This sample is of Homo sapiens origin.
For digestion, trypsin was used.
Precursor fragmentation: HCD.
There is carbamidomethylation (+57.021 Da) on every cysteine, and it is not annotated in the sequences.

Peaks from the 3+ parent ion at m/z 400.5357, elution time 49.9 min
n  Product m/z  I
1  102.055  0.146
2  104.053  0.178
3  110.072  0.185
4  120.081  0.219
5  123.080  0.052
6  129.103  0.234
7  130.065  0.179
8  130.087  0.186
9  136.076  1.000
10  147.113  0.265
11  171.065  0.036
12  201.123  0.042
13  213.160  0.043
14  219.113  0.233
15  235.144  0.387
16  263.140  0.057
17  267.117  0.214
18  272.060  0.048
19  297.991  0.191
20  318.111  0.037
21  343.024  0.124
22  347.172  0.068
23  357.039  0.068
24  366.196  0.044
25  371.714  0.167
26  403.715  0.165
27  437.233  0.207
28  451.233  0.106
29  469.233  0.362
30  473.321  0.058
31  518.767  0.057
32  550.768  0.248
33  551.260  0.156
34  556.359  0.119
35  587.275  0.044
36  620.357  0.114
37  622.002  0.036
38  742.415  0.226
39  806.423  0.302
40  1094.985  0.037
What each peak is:
y1 +K	147.11
y4 +GRL	473.32
y5 +M(ox)	620.36
y7 +GE	806.42
y7++	403.72
y8++ +M	469.23
y9++ +Y	550.77
b2 +VY	263.14
y1-H2O	129.10
y1-NH3	130.09
y5-CH4SO	556.36
y6-H2O++	366.20
y7-CH4SO++	371.71
y8-CH4SO++	437.23
y9-CH4SO++	518.77
a2	235.14
MGE internal	318.11
immonium E	102.06
immonium M	104.05
immonium Y	136.08
Candidate sequences:
1. VYMGEM(ox)GRLK | 0.99
Monoisotopic mass: 1198.5839 Da | Precursor mass error: +1.2 ppm | Protein's organism: Homo sapiens | Residues the ladder does not order: G4-E5, G7-L9